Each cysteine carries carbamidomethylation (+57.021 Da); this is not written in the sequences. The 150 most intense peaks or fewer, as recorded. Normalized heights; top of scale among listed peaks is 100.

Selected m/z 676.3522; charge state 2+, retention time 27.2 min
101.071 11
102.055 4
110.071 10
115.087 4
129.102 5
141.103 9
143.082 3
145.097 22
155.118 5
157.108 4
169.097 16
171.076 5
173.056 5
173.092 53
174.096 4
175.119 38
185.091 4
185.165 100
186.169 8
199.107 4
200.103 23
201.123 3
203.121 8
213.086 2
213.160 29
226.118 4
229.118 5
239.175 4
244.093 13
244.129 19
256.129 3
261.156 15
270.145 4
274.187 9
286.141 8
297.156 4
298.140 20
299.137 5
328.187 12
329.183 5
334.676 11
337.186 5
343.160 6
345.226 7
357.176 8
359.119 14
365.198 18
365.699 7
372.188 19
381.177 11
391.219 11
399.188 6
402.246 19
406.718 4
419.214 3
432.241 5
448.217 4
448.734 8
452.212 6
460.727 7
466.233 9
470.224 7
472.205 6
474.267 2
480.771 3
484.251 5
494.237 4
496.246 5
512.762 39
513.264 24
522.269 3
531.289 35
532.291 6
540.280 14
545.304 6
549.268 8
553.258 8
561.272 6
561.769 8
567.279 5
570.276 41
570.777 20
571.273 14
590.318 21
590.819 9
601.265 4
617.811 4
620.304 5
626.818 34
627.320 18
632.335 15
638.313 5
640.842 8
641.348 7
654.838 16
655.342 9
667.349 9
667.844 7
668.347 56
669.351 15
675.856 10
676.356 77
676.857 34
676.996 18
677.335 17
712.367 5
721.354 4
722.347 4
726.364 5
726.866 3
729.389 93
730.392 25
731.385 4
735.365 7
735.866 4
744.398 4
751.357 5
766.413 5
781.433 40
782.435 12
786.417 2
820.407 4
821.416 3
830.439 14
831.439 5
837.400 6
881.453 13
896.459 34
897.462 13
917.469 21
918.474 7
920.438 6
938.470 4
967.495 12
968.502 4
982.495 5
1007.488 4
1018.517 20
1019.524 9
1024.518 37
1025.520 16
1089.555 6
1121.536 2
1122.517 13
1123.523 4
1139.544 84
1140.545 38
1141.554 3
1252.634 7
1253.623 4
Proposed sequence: VLDGADLHEQVR - 99%
PTMs: none; Chemical formula: C57H94N18O20; Monoisotopic mass: 1350.6892 Da; Matched intensity: 55%; Backbone bonds with an ion: 11 of 11; Residues whose order the peaks leave open: none
Fragment matches:
101.071  immonium Q
102.055  immonium E
110.071  immonium H
157.108  y1-H2O
173.056  DG internal
175.119  y1
185.165  a2
186.169  a2 M+1
201.123  LD-CO internal
213.160  b2
229.118  LD internal
244.093  DGA internal
274.187  y2
286.141  LDG internal
328.187  b3
357.176  EQV internal
359.119  DGAD internal
391.219  y6++
402.246  y3
448.734  y7++
484.251  y8++
494.237  HEQV internal
512.762  y9++
513.264  y9++ M+1
531.289  y4
532.291  y4 M+1
553.258  b6-H2O
561.272  y10-H2O++
561.769  y10-H2O++ M+1
570.276  y10++
570.777  y10++ M+1
571.273  y10++ M+2
617.811  y11-H2O++
626.818  y11++
627.320  y11++ M+1
667.349  precursor-H2O++
668.347  y5
669.351  y5 M+1
676.356  precursor++
676.857  precursor++ M+1
781.433  y6
782.435  y6 M+1
896.459  y7
897.462  y7 M+1
967.495  y8
968.502  y8 M+1
1007.488  y9-NH3
1024.518  y9
1025.520  y9 M+1
1121.536  y10-H2O
1122.517  y10-NH3
1123.523  y10-NH3 M+1
1139.544  y10
1140.545  y10 M+1
1141.554  y10 M+2
1252.634  y11
Probable co-eluting peptide: TAAQPAPAETATSTPSAEAVR (3+, m/z 676.34): b2 173.092, b3 244.129, y3 345.226, b4 372.188, y4 474.267, b6 540.280, y5 545.304, y6 632.335, y7 729.389, y8 830.439, y9 917.469, y10 1018.517, y11 1089.555

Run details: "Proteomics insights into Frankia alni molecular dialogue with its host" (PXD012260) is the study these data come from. The sample is from Frankia alni ACN14a. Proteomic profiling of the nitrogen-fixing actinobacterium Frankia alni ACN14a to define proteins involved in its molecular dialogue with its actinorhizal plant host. Sample conditions: strain: ACN14a. Enzyme: trypsin. Instrument: Q Exactive.